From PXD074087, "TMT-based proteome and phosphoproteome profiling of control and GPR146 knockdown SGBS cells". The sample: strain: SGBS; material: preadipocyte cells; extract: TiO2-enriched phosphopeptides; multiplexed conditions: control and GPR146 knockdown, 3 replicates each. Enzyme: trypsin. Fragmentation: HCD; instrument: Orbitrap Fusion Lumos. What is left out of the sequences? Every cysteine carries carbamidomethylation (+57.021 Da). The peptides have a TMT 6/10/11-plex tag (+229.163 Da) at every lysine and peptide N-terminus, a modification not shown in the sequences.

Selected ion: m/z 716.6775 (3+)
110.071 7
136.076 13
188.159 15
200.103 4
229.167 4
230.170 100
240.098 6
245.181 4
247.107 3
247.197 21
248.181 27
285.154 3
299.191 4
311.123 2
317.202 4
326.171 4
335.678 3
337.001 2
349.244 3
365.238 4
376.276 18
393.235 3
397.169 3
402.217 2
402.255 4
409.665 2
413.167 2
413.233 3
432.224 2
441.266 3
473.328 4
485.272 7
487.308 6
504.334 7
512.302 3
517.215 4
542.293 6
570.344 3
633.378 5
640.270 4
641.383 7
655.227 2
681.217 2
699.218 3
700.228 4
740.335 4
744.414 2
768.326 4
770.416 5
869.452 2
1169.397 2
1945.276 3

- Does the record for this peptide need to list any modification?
  Yes, it has phosphorylation on S1.

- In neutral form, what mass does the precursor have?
  2147.011 Da, which is the difference m/z − 1.00728 multiplied by 3.

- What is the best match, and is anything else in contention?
  S[Phospho]WGQQAQEYQEQK
Chance of being right: 0.99

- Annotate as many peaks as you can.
  376.276 (y1+), 504.334 (y2+), 633.378 (y3+), 397.169 (b1+), 640.270 (b3+), 768.326 (b4+), 487.308 (y2-NH3+), 744.414 (y4-NH3+), 485.272 (b2-H3PO4+), 542.293 (b3-H3PO4+), 869.452 (b6-H3PO4+), 740.335 (a4+), 136.076 (imm(Y)), 230.170 (cleaved tag)

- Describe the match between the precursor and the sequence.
  Expected m/z 716.6770; deviation +0.8 ppm.

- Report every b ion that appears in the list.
  b1, b3 and b4.

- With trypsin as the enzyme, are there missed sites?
  Missed cleavages: none.